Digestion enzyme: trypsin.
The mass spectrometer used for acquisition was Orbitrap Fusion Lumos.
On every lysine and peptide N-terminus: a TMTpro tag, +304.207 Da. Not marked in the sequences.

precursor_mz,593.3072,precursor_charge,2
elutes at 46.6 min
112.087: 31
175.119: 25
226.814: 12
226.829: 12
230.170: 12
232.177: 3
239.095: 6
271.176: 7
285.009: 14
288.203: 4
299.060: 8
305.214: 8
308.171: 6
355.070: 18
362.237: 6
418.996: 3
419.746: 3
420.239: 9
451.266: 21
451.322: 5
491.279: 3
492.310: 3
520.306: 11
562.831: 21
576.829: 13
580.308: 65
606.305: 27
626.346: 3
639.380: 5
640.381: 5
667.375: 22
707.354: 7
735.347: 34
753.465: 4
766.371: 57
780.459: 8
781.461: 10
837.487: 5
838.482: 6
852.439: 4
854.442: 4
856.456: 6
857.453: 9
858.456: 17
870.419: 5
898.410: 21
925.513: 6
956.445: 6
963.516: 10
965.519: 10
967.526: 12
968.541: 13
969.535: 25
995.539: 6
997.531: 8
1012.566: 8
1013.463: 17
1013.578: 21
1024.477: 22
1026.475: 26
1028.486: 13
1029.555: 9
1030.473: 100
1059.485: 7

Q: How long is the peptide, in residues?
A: 7 residues.

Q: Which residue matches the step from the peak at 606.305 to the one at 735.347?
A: The distance between the peaks is 129.042, which fits the residue mass of glutamate (E), 129.043.

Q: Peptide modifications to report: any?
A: No reportable modification.

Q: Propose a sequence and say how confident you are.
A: DADEYLR
Conf.: very high, 99%

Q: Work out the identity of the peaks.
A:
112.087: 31 [Imm-R-NH3]
175.119: 25 [y1]
226.814: 12 [?]
226.829: 12 [?]
230.170: 12 [?]
232.177: 3 [?]
239.095: 6 [?]
271.176: 7 [y2-NH3]
285.009: 14 [?]
288.203: 4 [y2]
299.060: 8 [?]
305.214: 8 [whole tag]
308.171: 6 [?]
355.070: 18 [?]
362.237: 6 [?]
418.996: 3 [?]
419.746: 3 [?]
420.239: 9 [b1]
451.266: 21 [y3]
451.322: 5 [?]
491.279: 3 [b2]
492.310: 3 [?]
520.306: 11 [?]
562.831: 21 [?]
576.829: 13 [?]
580.308: 65 [y4]
606.305: 27 [b3]
626.346: 3 [?]
639.380: 5 [?]
640.381: 5 [?]
667.375: 22 [?]
707.354: 7 [a4]
735.347: 34 [b4]
753.465: 4 [?]
766.371: 57 [y6]
780.459: 8 [?]
781.461: 10 [?]
837.487: 5 [?]
838.482: 6 [?]
852.439: 4 [?]
854.442: 4 [?]
856.456: 6 [?]
857.453: 9 [?]
858.456: 17 [?]
870.419: 5 [a5]
898.410: 21 [b5]
925.513: 6 [?]
956.445: 6 [?]
963.516: 10 [?]
965.519: 10 [?]
967.526: 12 [?]
968.541: 13 [?]
969.535: 25 [?]
995.539: 6 [?]
997.531: 8 [?]
1012.566: 8 [?]
1013.463: 17 [?]
1013.578: 21 [?]
1024.477: 22 [?]
1026.475: 26 [?]
1028.486: 13 [?]
1029.555: 9 [?]
1030.473: 100 [?]
1059.485: 7 [?]

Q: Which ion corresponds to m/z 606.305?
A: Identity of m/z 606.305: b3 - the first 3 residues (DAD), charge 1+.

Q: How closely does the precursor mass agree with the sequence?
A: That is an error of 0.0 ppm, since the calculated m/z is 593.3072.

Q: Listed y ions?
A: y1, y2, y3, y4 and y6.

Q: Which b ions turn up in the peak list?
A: b1, b2, b3, b4 and b5.